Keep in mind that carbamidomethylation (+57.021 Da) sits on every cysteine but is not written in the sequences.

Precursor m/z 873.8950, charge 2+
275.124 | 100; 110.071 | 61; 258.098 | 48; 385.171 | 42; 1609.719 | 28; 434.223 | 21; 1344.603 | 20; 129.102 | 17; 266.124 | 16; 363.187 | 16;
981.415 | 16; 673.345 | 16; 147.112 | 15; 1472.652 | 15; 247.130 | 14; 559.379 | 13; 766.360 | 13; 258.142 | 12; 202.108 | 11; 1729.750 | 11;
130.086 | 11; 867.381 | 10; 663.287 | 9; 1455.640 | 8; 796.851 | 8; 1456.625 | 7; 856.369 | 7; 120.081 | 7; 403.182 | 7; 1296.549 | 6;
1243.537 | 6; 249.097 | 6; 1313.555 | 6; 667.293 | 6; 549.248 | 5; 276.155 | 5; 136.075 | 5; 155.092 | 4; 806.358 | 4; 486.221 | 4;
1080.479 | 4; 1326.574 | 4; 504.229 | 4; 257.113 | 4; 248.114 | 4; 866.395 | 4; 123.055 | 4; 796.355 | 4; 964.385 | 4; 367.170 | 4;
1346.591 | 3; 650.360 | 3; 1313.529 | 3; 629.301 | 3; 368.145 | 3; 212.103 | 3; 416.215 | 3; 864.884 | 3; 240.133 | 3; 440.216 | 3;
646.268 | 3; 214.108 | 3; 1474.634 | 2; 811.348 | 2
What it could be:
- HHQTYVNGFNDASEK (99%)
Monoisotopic mass: 1745.7758 Da
Error: -0.2 ppm
Cleavages seen: 13 of 14
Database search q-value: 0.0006
Residues the ladder does not order: G8-F9
Ion assignments: 110.071 is immonium H | 120.081 is immonium F | 129.102 is y1-H2O | 130.086 is y1-NH3 | 136.075 is immonium Y | 147.112 is y1 | 247.130 is a2 | 257.113 is b2-H2O | 258.142 is y2-H2O | 266.124 is internal HQ | 275.124 is b2 | 276.155 is y2 | 363.187 is y3 | 367.170 is internal HQT | 385.171 is b3-H2O | 403.182 is b3 | 416.215 is y4-H2O | 434.223 is y4 | 486.221 is b4-H2O | 504.229 is b4 | 549.248 is y5 | 646.268 is y6-NH3 | 663.287 is y6 | 667.293 is b5 | 766.360 is b6 | 796.355 is y14-H2O^2 | 796.851 is y14-NH3^2 | 864.884 is p-H2O^2 | 867.381 is y8 | 981.415 is y9 | 1313.555 is b11 | 1344.603 is y12 | 1455.640 is y13-NH3 | 1472.652 is y13 | 1609.719 is y14

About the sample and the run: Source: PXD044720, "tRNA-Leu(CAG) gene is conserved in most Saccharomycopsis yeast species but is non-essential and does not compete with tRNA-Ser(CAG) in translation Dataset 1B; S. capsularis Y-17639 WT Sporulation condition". The sample analysed here came from Saccharomycopsis capsularis. Sample conditions: strain: Y-17639; genotype: wild type; material: cells; medium: YM agar; time: 24 days; condition: sporulation. Proteins were digested with trypsin. Instrument used: Q Exactive. Multiply charged fragments may be listed at their singly charged m/z, since the data were charge-deconvoluted.